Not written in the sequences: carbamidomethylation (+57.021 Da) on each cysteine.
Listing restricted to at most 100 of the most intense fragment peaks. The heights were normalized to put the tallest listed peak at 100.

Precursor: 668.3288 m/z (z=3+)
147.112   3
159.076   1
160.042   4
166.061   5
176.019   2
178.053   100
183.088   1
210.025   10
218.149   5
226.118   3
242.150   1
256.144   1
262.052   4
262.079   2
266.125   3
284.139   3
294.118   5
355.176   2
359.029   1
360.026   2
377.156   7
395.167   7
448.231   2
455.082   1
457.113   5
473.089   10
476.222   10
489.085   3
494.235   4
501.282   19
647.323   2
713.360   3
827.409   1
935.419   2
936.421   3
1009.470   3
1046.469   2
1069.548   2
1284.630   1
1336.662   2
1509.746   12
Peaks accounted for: y1 +K = 147.11; y2 +A = 218.15; y4 +PW = 501.28; y6 +PD = 713.36; y7 +N = 827.41; y10 +GGK = 1069.55; y12 +NT = 1284.63; y14 +PQ = 1509.75; b1 +[Formyl]-H = 166.06; b2 +Q = 294.12; b3 +T = 395.17; b4 +V = 494.24; b3-H2O = 377.16; b4-H2O = 476.22; a2 = 266.13; internal PWA = 355.18
First choice: [Formyl]-HQTVPQNTGGKNPDPWAK (prob. 90%)
Monoisotopic mass: 2001.9657 Da; Explained intensity: 34%; Bonds covered: 11 of 17; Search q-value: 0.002; From protein: Serotransferrin (TF, P02787); Protein's organism: Homo sapiens; Neutral mass: 2001.965 Da; Order not fixed by the main ion series: P5-Q6, N7-T8, G9-K11, P13-D14, P15-W16

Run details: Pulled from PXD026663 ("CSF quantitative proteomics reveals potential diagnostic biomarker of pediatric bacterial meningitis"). Source organism: Homo sapiens. Experimental condition: material: cerebrospinal fluid. Digestion was done with trypsin. Analysis was carried out on Q Exactive. Fragment m/z values are singly charged equivalents where a charge could be assigned, and as recorded otherwise.